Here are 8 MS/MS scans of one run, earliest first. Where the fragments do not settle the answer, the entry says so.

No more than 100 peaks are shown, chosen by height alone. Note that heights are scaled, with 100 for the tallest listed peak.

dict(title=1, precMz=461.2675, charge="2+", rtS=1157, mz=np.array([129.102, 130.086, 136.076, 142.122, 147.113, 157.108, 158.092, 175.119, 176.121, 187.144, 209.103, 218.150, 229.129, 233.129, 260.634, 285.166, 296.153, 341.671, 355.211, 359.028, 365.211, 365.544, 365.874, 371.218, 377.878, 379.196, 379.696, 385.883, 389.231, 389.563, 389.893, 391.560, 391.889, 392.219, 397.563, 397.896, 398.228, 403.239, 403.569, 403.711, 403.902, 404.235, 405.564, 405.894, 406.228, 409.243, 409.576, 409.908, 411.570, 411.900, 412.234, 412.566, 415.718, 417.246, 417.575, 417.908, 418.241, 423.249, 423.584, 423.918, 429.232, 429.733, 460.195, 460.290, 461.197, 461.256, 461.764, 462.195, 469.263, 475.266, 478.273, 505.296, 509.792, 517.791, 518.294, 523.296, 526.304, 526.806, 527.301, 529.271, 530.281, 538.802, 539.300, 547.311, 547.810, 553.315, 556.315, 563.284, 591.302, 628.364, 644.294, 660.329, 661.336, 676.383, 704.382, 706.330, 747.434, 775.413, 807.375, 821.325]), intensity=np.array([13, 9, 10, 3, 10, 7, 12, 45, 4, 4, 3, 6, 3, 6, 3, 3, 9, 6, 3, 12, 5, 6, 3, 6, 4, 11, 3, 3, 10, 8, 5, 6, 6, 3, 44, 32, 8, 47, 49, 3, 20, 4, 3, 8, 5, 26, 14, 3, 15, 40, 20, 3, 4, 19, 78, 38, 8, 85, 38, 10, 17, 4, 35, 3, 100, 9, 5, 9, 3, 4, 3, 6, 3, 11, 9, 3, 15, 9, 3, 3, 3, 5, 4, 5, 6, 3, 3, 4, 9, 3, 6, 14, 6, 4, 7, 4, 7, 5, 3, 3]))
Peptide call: RHPEALAK, tentative
What each peak is: y1-H2O (129.102); y1-NH3 (130.086); y1 (147.113); y2 (218.150); b4^2 (260.634); b5^2 (296.153); b5 (591.302); y6 (628.364); a6 (676.383); b6 (704.382); b7 (775.413)

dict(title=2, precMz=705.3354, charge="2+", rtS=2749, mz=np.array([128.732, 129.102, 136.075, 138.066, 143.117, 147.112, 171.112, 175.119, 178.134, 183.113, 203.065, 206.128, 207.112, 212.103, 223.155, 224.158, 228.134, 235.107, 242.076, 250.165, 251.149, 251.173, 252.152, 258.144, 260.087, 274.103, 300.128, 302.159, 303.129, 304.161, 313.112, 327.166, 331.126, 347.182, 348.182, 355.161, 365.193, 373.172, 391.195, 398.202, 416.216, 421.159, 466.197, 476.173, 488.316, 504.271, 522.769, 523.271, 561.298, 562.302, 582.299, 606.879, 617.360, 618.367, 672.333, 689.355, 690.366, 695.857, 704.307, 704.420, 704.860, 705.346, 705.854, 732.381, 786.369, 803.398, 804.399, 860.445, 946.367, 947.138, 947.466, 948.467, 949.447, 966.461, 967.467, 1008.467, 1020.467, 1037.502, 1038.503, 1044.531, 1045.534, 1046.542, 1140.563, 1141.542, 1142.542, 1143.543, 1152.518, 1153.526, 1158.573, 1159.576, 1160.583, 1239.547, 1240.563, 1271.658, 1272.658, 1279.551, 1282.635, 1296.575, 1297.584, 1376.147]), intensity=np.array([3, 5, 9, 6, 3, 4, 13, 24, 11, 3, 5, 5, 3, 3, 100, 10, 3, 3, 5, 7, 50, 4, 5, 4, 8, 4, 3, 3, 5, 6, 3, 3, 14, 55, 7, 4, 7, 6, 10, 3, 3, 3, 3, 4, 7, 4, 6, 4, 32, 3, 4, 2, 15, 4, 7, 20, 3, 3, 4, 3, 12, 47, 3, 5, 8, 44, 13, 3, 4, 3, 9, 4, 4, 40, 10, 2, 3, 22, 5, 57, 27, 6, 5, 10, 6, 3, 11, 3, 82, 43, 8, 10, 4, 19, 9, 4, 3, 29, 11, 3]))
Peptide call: IGSDAYNQGLS[+27.9949]EK, fairly confident
What each peak is: y1-H2O (129.102); imm Y (136.075); a2 (143.117); y1 (147.112); b2 (171.112); int GSD-H2O (242.076); b3 (258.144); int GSD (260.087); int SDA (274.103); int GSDA (331.126); b4-H2O (355.161); b4 (373.172); y4 (504.271); y5 (561.298); y5 iso1 (562.302); y6-NH3 (672.333); y6 (689.355); y7-NH3 (786.369); y7 (803.398); y7 iso1 (804.399); y8-NH3 (949.447); y8 (966.461); y8 iso1 (967.467); y9-NH3 (1020.467); y9 (1037.502); y9 iso1 (1038.503); y10 (1152.518); y10 iso1 (1153.526); y11 (1239.547); y12-NH3 (1279.551); y12 (1296.575); y12 iso1 (1297.584)

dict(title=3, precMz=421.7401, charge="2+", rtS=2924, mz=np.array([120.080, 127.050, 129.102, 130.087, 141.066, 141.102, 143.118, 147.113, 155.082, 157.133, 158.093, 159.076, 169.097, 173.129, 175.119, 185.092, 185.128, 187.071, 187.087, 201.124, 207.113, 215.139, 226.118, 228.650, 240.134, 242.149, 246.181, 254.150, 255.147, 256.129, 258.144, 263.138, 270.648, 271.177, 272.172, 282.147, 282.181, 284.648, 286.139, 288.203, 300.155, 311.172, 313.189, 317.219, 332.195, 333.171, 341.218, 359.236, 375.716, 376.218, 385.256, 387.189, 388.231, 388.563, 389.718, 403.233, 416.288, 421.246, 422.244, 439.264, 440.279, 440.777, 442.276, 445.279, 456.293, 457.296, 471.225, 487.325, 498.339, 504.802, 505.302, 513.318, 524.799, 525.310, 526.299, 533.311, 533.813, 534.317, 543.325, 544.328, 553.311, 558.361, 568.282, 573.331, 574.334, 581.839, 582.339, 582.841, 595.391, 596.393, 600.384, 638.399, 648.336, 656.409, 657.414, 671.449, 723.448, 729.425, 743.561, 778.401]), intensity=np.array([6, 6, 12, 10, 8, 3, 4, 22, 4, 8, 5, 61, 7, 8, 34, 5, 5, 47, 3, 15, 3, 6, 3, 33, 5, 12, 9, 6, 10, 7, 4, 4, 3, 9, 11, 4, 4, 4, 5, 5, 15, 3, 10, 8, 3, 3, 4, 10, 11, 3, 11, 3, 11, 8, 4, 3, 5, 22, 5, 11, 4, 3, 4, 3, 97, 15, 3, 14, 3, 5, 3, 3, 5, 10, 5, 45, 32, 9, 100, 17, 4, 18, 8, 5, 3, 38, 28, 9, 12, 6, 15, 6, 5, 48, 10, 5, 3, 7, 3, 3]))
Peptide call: DALSPAIR, confident
What each peak is: int PA-CO (141.102); int AL-CO (157.133); y1-NH3 (158.093); a2 (159.076); int PA (169.097); int LS-CO (173.129); y1 (175.119); int SP (185.092); int AL (185.128); b2 (187.071); int LS (201.124); y4^2 (228.650); int SPA (256.129); y2-NH3 (271.177); b3-H2O (282.147); int PAI (282.181); y2 (288.203); b3 (300.155); y3 (359.236); b4 (387.189); y4-NH3 (439.264); y4 (456.293); y4 iso1 (457.296); y5-H2O (525.310); y5-NH3 (526.299); y5 (543.325); y5 iso1 (544.328); y6-H2O (638.399); y6 (656.409); y6 iso1 (657.414)

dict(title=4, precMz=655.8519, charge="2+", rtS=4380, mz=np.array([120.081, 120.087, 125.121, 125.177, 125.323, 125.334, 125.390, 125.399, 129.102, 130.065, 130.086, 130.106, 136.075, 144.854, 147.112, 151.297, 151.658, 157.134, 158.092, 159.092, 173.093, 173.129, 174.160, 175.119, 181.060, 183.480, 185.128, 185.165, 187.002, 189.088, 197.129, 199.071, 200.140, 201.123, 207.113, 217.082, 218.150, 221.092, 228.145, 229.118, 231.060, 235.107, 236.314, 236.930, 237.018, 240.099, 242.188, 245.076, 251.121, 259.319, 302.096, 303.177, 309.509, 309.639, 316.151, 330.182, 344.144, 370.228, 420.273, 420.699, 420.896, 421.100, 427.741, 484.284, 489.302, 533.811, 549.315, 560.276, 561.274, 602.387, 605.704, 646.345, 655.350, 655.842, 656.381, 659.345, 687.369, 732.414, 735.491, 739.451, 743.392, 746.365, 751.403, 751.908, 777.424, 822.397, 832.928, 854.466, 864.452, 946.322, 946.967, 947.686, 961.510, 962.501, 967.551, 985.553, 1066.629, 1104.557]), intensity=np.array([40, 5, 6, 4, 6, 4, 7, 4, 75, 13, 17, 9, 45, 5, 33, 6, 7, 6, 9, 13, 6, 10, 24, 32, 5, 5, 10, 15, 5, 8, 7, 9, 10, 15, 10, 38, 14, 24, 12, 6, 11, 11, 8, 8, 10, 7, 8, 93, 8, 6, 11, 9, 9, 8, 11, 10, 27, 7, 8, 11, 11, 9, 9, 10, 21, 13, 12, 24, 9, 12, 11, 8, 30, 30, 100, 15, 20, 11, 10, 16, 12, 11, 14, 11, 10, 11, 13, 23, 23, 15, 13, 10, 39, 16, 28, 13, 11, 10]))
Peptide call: unassigned

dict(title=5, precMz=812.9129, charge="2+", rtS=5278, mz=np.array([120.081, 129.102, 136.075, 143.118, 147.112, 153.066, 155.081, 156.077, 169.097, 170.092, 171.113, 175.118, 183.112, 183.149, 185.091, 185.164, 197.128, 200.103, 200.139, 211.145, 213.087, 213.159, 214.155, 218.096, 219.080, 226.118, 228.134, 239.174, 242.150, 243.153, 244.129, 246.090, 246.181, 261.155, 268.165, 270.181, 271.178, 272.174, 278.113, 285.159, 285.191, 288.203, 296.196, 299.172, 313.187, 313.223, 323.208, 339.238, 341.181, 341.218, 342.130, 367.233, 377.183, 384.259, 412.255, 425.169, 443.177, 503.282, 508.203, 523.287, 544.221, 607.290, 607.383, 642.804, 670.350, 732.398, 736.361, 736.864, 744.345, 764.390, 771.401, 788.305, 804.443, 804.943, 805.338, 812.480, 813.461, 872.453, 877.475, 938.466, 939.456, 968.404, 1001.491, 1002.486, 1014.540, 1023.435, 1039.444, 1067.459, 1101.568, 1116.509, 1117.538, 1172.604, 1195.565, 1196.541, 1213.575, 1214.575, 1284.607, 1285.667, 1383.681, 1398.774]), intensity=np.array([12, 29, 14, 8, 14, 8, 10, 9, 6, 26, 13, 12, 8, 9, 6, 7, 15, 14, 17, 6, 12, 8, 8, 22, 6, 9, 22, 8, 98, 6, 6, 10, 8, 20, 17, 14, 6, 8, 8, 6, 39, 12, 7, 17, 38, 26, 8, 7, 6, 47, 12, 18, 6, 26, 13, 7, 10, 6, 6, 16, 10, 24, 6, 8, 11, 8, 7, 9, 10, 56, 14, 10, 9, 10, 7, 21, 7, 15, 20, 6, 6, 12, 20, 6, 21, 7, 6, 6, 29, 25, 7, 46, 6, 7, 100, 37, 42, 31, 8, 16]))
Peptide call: unassigned

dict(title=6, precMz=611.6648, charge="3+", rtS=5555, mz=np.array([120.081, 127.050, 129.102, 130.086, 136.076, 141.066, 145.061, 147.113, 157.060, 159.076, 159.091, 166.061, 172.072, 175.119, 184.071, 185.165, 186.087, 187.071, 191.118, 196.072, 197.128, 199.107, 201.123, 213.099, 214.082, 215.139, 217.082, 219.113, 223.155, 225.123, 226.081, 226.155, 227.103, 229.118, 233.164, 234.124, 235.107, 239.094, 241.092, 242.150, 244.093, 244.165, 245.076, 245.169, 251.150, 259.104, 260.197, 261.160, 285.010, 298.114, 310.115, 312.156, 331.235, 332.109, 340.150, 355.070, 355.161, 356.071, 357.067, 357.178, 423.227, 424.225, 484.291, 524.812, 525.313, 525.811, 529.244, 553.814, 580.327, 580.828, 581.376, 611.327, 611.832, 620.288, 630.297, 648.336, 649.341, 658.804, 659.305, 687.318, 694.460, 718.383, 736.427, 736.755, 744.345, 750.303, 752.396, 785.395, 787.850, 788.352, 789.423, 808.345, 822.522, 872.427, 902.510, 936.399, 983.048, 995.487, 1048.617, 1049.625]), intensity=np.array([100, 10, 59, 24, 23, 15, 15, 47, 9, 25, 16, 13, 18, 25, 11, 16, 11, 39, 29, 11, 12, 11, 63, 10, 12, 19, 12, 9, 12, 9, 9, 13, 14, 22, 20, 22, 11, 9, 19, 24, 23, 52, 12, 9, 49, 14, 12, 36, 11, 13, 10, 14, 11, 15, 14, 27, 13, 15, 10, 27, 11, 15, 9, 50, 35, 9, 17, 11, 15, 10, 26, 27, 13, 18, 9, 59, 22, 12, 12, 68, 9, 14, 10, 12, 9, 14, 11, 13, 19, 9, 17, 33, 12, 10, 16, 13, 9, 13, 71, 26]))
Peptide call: GQ[+0.9840]IQDIEPEQIHLAIK, fairly confident
What each peak is: y1-H2O (129.102); y1-NH3 (130.086); y1 (147.113); a2 (159.076); b2 (187.071); y2 (260.197); y3 (331.235); y9^2 (524.812); y9^2 iso1 (525.313); y9^2 iso2 (525.811); y10-H2O^2 (580.327); y10-H2O^2 iso1 (580.828); y5 (581.376); y6 (694.460); y7 (822.522); y9 (1048.617); y9 iso1 (1049.625)

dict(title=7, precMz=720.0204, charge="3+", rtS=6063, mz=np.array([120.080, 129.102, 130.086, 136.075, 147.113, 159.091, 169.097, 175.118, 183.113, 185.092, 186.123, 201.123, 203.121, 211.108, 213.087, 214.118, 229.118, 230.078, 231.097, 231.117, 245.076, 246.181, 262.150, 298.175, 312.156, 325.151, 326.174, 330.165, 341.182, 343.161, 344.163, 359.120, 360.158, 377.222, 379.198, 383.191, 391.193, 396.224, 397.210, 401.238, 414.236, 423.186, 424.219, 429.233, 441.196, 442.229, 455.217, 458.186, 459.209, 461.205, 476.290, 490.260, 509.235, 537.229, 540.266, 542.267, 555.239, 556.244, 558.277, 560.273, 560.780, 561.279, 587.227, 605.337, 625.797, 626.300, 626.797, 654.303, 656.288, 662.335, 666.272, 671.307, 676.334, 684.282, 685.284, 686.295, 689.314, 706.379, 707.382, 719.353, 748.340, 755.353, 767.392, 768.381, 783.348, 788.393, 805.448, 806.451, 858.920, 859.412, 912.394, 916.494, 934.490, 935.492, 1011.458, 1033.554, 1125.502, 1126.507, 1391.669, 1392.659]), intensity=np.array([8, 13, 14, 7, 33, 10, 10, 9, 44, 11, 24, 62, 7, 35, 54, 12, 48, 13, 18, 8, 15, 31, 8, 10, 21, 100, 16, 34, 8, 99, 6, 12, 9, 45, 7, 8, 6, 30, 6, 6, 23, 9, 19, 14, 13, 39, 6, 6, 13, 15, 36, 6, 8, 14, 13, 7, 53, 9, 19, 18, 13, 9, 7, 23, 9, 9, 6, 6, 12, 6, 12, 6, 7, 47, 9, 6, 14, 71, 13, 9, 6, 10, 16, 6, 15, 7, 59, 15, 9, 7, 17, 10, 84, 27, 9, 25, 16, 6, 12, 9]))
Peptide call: not identified

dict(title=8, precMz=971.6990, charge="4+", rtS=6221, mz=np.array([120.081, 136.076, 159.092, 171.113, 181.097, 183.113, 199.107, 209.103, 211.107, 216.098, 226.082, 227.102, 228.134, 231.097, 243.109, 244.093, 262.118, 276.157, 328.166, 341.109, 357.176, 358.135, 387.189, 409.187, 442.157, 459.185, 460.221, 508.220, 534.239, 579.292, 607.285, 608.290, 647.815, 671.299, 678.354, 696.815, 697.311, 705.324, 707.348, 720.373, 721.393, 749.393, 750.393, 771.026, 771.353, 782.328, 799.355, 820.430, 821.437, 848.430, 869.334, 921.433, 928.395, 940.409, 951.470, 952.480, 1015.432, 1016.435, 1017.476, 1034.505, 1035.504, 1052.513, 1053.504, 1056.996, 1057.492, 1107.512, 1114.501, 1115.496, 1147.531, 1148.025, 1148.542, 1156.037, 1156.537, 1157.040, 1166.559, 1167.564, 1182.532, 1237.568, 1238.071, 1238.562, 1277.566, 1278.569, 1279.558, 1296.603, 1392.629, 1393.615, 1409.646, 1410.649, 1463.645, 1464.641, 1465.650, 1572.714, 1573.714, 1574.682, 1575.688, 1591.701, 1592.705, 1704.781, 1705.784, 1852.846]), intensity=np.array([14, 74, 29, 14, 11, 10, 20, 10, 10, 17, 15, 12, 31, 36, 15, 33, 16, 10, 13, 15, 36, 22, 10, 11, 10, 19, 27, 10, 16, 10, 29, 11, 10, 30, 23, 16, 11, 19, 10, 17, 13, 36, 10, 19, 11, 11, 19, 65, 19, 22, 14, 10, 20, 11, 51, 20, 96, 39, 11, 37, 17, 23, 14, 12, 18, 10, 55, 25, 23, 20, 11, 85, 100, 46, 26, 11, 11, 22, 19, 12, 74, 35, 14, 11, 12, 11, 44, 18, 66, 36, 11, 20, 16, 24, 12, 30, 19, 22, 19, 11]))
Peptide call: INELAHAAMTNQDYPTFNFLQWYVAEQH[+15.9949]EEEK as its M+1 isotope, fairly confident
What each peak is: imm F (120.081); imm Y (136.076); imm W (159.092); int VA (171.113); int PT-H2O (181.097); int PT (199.107); int AH (209.103); b2-NH3 (211.107); int TN (216.098); int NE-H2O (226.082); b2 (228.134); int NQ (243.109); int NE (244.093); int FN (262.118); y2 (276.157); b3 (357.176); int NQD (358.135); y3-H2O (387.189); int FNF (409.187); int TNQD (459.185); int PTFN (460.221); y8^2 (508.220); y4 (534.239); int PTFNF (607.285); int PTFNF iso1 (608.290); b12^2 (647.815); b6 (678.354); b13-NH3^2 (696.815); b13-NH3^2 iso1 (697.311); b13^2 (705.324); int PTFNFL (720.373); b7 (749.393); b7 iso1 (750.393); y18^3 (771.026); y18^3 iso1 (771.353); b8 (820.430); b8 iso1 (821.437); b9 (951.470); b9 iso1 (952.480); y8 (1015.432); y8 iso1 (1016.435); b10-H2O (1034.505); b10-H2O iso1 (1035.504); b10 (1052.513); y16^2 (1056.996); y16^2 iso1 (1057.492); y17^2 (1107.512); y9 (1114.501); y9 iso1 (1115.496); y18-NH3^2 (1147.531); y18-NH3^2 iso1 (1148.025); y18^2 (1156.037); y18^2 iso1 (1156.537); y18^2 iso2 (1157.040); b11 (1166.559); b11 iso1 (1167.564); y19^2 (1237.568); y19^2 iso1 (1238.071); y19^2 iso2 (1238.562); y10 (1277.566); y10 iso1 (1278.569); b13-NH3 (1392.629); b13 (1409.646); b13 iso1 (1410.649); y11 (1463.645); y11 iso1 (1464.641); y11 iso2 (1465.650); b14 (1572.714); b14 iso1 (1573.714); y12-NH3 (1574.682); y12-NH3 iso1 (1575.688); y12 (1591.701); y12 iso1 (1592.705); y13 (1704.781); y13 iso1 (1705.784)

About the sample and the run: Enzymatic digestion was performed using trypsin. The measurements used Q Exactive as the mass spectrometer and HCD for fragmentation.